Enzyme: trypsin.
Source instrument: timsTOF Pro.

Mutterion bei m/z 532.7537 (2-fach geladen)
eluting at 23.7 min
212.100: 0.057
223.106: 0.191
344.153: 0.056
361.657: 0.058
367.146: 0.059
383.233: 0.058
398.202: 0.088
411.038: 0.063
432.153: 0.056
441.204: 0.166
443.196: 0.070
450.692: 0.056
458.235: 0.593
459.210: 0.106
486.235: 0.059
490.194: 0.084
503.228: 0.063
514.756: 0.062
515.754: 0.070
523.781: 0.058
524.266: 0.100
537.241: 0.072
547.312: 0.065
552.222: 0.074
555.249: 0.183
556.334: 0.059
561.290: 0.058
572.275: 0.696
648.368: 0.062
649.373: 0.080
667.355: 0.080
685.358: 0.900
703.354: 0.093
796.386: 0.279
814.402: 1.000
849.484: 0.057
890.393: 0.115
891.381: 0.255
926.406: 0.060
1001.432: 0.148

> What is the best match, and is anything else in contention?
SYELNPEGR - very strong, 99%

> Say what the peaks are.
a2 223.106 | y3-NH3 344.153 | y4-NH3 441.204 | y4 458.235 | y5-NH3 555.249 | y5 572.275 | y6-H2O 667.355 | y6 685.358 | y7-H2O 796.386 | y7 814.402 | b8 890.393

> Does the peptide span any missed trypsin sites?
Missed sites: 0.

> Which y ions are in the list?
y4, y5, y6 and y7.

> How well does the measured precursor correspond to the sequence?
m/z (calc) = 532.7540; error = -0.6 ppm.

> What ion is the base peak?
The annotation at m/z 814.402 is y7, which stands for the last 7 residues (ELNPEGR), charge 1+.